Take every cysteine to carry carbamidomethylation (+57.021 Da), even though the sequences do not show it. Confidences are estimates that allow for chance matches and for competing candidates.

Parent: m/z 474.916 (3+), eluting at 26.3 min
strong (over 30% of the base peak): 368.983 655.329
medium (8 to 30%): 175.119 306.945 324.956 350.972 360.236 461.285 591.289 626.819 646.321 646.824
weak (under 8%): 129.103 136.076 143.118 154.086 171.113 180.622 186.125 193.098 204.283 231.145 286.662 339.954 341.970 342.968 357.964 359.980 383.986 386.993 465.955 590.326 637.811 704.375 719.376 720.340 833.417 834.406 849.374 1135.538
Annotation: 175.12 (y1), 360.24 (y3), 180.62 (y3++), 461.29 (y4), 231.15 (y4++), 590.33 (y5), 719.38 (y6), 626.82 (y10++), 655.33 (y11++), 171.11 (b2), 704.38 (b6), 833.42 (b7), 646.32 (y11-H2O++), 286.66 (b5-NH3++), 143.12 (a2), 186.13 (internal GK), 136.08 (immonium Y), 646.82 (y11-H2O++ iso1), 834.41 (b7 iso1)
Peptide candidates:
1) IGYRVDEETGKR 99%
Modified residues: none; Monoisotopic mass: 1421.7263 Da; Explained intensity: 58%; Cleavages seen: 7 of 11; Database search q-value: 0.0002; Source protein: Large ribosomal subunit protein uL24 (rplX, P9WHB7); Location: 83-94; Measured neutral mass: 1421.726 Da; Stretches of unproven order: Y3-D6, G10-K11

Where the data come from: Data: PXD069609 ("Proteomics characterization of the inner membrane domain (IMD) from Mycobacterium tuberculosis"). The sample was taken from Mycobacterium tuberculosis TBR27. The sample: material: inner membrane domain fraction; medium: Middlebrook 7H9 with OADC. For digestion, trypsin was used. The mass spectrometer used for acquisition was Q Exactive.